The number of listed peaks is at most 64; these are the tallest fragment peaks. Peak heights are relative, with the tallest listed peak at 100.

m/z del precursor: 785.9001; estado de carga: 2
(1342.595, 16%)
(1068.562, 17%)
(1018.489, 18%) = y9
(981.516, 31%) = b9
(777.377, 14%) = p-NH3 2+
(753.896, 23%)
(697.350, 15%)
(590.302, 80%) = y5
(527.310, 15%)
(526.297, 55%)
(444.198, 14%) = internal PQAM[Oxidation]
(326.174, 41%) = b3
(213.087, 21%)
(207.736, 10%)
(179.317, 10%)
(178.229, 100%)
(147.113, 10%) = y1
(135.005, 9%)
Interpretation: LPDLNTNNVPQAM[Oxidation]K, probability 90%
Modifications: oxidation on M13
Theoretical neutral mass: 1569.7821 Da
Cleavages seen: 4 of 13
Residues whose order the peaks leave open: L1-D3, L4-N5, T6-V9, P10-M13

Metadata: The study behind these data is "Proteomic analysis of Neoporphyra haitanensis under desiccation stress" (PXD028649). Organism(s): Pyropia haitanensis. Recorded for this sample: material: thalli; treatment: hydrated (control). Proteolysis was carried out with trypsin. The instrument in this experiment was Orbitrap Fusion Lumos; ions were fragmented by HCD.